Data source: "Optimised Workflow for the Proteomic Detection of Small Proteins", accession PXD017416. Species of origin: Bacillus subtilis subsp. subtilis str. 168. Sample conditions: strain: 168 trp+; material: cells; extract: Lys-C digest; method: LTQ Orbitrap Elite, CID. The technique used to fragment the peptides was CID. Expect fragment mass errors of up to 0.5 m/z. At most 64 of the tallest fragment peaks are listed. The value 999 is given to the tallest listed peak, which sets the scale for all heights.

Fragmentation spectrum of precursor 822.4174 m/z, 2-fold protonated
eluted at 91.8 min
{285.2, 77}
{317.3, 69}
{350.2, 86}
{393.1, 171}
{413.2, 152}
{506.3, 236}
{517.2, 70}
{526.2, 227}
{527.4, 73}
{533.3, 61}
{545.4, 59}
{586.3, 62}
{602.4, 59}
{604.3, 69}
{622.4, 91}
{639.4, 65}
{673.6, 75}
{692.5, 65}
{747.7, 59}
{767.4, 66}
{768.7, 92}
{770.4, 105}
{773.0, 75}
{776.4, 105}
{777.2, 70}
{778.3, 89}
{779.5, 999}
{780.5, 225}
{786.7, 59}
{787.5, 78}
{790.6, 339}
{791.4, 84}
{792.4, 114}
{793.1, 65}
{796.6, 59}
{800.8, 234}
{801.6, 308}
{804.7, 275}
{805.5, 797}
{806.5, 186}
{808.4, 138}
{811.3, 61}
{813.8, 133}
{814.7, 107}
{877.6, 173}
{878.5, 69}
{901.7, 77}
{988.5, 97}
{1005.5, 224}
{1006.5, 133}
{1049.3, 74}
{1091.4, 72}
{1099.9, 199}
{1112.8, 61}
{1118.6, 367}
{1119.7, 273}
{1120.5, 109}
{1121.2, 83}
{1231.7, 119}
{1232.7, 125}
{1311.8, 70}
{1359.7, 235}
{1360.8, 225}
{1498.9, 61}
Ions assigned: y5+ (533.3) | y7+ +DQ (776.4) | y8+ +T (877.6) | y9+ +Q (1005.5) | y10+ +L (1118.6) | y11+ +I (1231.7) | y13+ +GA (1359.7) | b2+ +(+57.02)-NI (285.2) | b4+ +GA (413.2) | b6+ +IL (639.4) | b7+ +Q (767.4) | b12+ (1311.8) | y9-NH3+ (988.5) | b6-NH3+ (622.4) | prec-H2O++ (813.8) | y8+ isotope (878.5) | y9+ isotope (1006.5) | y10+ isotope (1119.7) | y13+ isotope (1360.8)
Sequence: (+57.02)-NIGAILQTDQAEADK
Estimated confidence: moderate